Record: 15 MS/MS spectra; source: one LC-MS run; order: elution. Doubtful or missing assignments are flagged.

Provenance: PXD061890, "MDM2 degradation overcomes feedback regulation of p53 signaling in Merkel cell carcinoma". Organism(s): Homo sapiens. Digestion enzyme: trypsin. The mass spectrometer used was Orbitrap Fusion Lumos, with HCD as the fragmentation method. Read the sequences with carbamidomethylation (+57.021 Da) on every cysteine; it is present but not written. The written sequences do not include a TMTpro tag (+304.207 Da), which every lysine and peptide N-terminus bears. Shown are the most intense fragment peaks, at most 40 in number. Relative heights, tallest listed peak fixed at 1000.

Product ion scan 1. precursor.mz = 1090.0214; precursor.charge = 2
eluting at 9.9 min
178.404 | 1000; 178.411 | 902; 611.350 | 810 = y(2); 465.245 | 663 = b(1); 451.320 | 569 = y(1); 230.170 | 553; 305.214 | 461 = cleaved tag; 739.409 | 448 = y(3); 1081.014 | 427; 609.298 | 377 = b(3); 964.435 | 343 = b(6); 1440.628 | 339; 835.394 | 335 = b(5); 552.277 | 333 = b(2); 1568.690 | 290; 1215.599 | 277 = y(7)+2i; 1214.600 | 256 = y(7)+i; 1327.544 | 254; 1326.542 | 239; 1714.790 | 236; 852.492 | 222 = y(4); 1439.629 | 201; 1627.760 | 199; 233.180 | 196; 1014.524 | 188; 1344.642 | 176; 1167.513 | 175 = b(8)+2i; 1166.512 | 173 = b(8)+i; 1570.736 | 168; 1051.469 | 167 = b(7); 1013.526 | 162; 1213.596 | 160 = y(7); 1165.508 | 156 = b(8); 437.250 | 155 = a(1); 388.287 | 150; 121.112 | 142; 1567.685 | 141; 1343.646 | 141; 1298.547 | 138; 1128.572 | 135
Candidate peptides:
* CSGPEESNCLQCK with an M+2 precursor 0.99
Mods: only the fixed ones; Elemental formula: C75[13C]14H147N21[15N]4O31S3; Explained intensity: 49%

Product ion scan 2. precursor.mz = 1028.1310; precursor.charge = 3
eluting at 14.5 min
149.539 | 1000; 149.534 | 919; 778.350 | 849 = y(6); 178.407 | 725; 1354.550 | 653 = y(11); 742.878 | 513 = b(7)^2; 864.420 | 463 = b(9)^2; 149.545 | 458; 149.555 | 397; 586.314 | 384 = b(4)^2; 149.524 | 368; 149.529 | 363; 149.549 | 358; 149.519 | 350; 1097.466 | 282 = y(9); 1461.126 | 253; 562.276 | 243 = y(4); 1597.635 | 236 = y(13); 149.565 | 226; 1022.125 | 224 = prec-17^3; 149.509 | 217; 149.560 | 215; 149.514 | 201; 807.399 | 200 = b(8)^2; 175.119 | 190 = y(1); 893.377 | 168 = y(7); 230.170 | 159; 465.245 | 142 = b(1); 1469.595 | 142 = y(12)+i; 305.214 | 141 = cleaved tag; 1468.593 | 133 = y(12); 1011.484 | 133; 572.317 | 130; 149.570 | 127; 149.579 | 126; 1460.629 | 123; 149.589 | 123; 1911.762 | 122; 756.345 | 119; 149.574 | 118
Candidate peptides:
* CNCKPTDENPCGFDSECLNR with an M+1 precursor 0.99
Mods: only the fixed ones; Elemental formula: C112[13C]14H199N33[15N]4O44S4; Explained intensity: 40%

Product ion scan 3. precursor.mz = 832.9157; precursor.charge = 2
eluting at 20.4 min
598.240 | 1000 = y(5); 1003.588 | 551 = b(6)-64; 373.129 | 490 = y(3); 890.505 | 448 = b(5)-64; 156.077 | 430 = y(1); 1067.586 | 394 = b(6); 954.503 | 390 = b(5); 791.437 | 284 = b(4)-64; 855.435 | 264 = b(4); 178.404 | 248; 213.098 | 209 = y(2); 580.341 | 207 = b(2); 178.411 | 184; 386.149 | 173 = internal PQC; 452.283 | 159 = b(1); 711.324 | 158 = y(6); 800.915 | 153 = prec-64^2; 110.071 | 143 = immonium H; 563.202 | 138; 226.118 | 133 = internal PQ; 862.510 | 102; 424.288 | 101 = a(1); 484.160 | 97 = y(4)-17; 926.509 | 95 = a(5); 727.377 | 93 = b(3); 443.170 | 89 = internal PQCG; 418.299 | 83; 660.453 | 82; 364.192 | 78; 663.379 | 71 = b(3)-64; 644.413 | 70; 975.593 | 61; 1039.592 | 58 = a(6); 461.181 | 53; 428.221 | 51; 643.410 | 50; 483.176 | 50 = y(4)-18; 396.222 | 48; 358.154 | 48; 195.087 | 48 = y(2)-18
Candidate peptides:
* FQM[Oxidation]QVLPQCGH 0.99
Mods: oxidation on M3; Elemental formula: C66[13C]7H114N18[15N]2O20S2; Explained intensity: 83%

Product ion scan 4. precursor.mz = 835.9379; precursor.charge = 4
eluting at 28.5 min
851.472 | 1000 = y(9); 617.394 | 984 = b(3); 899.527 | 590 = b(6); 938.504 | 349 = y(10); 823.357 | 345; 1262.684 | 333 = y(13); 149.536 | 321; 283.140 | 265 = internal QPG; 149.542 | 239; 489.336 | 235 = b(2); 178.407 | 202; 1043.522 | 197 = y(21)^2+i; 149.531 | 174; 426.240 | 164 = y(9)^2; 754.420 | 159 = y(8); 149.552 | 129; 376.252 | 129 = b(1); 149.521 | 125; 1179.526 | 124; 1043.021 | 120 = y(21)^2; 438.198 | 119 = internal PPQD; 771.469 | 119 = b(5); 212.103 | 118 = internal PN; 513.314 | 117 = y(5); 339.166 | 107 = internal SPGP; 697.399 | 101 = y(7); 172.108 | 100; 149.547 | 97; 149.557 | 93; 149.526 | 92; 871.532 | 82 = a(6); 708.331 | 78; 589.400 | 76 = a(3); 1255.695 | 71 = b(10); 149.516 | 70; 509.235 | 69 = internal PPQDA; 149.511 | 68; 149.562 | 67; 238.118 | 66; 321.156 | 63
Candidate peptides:
* ALQPGQPGTTPPQDAAQDPNLSPGPSPAVAR with an M+1 precursor 0.90
Mods: only the fixed ones; Elemental formula: C138[13C]7H232N40[15N]2O48; Explained intensity: 69%

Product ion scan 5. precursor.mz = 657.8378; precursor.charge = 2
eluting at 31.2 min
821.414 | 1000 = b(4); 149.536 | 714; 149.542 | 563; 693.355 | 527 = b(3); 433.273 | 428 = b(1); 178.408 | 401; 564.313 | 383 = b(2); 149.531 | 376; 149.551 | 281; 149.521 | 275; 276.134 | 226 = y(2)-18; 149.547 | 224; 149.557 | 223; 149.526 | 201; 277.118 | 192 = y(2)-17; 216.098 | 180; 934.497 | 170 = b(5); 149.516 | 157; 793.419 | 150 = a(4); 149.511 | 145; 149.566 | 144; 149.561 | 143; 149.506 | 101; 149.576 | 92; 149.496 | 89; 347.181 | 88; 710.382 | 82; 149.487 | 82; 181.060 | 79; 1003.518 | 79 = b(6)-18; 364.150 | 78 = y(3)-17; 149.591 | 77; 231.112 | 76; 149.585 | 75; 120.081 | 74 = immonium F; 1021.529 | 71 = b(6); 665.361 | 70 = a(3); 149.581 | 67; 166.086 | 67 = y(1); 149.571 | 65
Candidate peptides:
* QMEQISQF 0.99
Mods: only the fixed ones; Elemental formula: C51[13C]7H92N12[15N]2O18S; Explained intensity: 41%

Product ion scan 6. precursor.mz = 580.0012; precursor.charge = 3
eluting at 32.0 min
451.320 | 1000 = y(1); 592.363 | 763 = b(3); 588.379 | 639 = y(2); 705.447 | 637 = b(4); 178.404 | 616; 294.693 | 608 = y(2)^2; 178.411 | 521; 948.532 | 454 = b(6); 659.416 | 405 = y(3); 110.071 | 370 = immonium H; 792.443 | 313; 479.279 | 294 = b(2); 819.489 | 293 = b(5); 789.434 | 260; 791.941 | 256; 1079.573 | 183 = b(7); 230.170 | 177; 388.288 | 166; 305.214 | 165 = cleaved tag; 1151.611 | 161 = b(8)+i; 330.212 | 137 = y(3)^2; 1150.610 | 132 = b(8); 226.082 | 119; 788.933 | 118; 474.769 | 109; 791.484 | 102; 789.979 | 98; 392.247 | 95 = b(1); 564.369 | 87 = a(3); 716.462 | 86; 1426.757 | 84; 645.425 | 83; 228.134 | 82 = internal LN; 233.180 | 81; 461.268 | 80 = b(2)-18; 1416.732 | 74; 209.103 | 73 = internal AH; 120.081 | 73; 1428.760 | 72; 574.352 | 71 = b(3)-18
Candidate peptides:
* SSLLNEMAHK 0.99
Mods: only the fixed ones; Elemental formula: C63[13C]14H130N16[15N]4O22S; Explained intensity: 66%

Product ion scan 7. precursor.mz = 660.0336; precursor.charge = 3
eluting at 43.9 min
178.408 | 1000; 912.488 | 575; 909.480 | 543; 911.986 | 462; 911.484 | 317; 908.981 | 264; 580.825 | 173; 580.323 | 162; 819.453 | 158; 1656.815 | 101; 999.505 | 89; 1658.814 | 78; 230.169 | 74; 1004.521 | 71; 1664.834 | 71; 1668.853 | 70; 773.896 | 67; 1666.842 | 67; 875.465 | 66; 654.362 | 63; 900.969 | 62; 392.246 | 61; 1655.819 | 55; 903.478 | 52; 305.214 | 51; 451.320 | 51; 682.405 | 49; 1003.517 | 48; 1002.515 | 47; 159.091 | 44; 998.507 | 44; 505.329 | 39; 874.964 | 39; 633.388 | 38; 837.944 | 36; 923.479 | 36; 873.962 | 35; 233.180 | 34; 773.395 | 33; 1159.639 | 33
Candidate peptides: no confident match

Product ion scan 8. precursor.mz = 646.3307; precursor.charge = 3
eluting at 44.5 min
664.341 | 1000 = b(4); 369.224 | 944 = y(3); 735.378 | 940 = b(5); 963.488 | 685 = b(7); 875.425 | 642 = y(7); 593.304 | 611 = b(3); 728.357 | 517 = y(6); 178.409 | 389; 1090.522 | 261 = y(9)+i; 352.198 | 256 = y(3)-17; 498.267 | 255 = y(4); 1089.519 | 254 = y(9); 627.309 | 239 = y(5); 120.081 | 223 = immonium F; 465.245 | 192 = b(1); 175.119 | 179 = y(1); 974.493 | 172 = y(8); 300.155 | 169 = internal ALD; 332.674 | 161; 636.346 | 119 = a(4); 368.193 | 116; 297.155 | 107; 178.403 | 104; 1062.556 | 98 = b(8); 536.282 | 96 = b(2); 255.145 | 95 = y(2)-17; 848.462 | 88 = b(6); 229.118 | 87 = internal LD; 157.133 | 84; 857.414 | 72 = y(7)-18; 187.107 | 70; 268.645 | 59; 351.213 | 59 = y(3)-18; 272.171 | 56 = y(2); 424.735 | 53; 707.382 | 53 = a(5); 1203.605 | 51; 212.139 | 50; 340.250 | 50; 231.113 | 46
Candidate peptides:
* CAGAALDVFTEEPPR 0.99
Mods: only the fixed ones; Elemental formula: C78[13C]7H134N20[15N]2O27S; Explained intensity: 86%

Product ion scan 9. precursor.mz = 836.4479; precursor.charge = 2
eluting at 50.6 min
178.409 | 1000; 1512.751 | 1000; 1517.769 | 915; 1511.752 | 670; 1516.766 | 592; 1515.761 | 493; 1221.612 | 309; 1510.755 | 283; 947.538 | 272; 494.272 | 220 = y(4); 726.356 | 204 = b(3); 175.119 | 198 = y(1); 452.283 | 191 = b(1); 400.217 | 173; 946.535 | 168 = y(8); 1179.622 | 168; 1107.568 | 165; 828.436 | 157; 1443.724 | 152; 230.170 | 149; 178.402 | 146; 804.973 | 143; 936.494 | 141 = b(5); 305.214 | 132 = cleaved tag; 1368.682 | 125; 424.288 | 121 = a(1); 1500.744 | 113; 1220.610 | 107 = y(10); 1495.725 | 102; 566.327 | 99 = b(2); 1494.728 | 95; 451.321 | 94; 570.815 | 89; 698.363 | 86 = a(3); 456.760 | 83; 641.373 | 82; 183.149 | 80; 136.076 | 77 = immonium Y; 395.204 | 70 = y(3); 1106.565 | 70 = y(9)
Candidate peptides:
* FNCPIIEVYGR 0.99
Mods: only the fixed ones; Elemental formula: C70[13C]7H119N17[15N]2O20S; Explained intensity: 20%

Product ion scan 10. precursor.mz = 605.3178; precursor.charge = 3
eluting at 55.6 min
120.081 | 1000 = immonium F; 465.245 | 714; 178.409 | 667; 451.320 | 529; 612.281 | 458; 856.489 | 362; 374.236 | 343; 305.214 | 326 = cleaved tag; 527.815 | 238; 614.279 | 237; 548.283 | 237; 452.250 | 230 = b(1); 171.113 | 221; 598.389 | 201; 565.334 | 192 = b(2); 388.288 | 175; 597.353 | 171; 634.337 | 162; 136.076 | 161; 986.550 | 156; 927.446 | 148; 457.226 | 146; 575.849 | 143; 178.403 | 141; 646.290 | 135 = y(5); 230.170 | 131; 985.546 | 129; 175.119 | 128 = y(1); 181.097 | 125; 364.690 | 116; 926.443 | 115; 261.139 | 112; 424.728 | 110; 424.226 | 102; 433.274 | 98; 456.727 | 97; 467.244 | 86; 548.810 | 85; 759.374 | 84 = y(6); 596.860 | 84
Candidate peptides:
* M[Oxidation]LLNDFLNDQNR with an M+1 precursor 0.40

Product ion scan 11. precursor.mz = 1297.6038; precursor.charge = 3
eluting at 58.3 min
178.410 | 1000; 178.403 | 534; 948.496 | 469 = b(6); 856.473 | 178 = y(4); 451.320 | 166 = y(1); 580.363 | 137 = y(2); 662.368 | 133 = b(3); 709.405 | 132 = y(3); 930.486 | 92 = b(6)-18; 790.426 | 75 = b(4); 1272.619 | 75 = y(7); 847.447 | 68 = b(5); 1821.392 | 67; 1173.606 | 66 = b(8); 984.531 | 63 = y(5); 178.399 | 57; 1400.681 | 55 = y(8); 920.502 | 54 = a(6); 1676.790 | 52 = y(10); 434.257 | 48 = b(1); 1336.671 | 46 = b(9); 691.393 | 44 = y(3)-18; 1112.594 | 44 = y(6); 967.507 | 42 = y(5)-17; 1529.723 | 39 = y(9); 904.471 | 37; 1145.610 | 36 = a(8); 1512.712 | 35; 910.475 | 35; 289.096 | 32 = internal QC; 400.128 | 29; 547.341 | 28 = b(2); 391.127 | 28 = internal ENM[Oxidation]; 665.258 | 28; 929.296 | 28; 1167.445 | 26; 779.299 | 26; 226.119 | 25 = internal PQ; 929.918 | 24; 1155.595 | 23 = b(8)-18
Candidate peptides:
* ELDQGTPQYMENM[Oxidation]EQVFEQCQQFEEK with an M+1 precursor 0.50
* ELDQGTPQYM[Oxidation]ENMEQVFEQCQQFEEK with an M+1 precursor 0.45

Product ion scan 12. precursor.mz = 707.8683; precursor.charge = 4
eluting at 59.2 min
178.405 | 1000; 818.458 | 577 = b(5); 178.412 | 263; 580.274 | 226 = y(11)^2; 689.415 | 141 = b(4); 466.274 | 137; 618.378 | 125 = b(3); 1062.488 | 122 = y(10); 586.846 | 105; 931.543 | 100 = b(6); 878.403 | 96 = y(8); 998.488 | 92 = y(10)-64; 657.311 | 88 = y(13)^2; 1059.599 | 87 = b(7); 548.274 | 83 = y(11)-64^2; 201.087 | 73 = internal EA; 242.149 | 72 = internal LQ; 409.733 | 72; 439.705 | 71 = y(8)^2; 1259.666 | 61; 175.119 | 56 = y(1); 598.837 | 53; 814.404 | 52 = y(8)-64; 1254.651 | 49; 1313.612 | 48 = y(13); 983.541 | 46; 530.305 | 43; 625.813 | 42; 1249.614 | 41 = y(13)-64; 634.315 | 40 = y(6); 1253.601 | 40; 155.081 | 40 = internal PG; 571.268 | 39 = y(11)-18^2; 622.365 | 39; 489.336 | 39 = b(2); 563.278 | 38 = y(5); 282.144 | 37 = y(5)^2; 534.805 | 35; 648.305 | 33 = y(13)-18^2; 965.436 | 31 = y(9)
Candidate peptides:
* ALEAELQLAAEAPGPPSPM[Oxidation]ASATER with an M+1 precursor 0.95
Mods: oxidation on M19; Elemental formula: C115[13C]7H200N30[15N]2O42S; Explained intensity: 55%

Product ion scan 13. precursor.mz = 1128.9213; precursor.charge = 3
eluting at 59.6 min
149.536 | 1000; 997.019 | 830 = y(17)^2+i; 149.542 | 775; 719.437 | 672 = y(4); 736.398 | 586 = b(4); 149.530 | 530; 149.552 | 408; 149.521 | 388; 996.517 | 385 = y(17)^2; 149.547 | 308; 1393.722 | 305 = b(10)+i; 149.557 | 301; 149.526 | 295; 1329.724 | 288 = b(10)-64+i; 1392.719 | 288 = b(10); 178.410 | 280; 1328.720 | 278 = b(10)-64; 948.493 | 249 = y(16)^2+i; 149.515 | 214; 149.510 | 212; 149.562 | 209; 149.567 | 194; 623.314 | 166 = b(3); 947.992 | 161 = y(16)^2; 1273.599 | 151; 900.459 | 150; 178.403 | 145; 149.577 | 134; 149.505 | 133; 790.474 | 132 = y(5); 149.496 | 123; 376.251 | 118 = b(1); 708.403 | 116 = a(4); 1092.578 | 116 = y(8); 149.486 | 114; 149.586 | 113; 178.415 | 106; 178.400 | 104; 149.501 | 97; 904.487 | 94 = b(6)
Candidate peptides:
* ASCLPAM[Oxidation]LLDPPPGSHVIDACAAPGNK with an M+1 precursor 0.90
Mods: oxidation on M7; Elemental formula: C134[13C]14H241N35[15N]4O44S3; Explained intensity: 42%

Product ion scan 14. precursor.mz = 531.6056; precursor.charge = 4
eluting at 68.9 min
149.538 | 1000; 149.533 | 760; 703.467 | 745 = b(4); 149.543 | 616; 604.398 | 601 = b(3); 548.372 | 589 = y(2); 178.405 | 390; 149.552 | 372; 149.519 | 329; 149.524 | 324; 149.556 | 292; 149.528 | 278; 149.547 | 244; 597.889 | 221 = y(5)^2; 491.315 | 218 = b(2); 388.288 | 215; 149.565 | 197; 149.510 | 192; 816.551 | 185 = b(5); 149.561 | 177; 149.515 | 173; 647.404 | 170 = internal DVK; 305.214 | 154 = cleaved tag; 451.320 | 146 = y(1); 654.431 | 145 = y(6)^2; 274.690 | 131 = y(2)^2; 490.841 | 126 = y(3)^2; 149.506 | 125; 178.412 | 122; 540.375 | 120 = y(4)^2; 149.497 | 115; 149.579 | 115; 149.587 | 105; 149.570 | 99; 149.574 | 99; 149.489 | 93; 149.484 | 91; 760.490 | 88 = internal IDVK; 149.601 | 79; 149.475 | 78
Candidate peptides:
* SVLVIIDVKPK 0.99
Mods: only the fixed ones; Elemental formula: C81[13C]21H178N16[15N]6O24; Explained intensity: 35%

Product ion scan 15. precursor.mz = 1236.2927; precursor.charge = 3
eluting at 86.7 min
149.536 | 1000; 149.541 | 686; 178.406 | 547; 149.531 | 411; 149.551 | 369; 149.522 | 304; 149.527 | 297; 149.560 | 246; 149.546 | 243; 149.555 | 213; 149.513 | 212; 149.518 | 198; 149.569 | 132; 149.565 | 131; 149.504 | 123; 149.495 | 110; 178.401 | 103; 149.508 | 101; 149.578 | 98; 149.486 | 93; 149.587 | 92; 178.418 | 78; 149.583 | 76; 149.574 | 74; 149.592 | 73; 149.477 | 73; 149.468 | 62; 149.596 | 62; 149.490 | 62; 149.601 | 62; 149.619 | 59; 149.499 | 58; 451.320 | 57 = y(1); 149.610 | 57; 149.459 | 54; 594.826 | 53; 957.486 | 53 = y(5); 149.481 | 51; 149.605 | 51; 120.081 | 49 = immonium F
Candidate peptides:
* DSVSGELTLEGGALVLADQGVCCIDEFDK with an M+1 precursor 0.60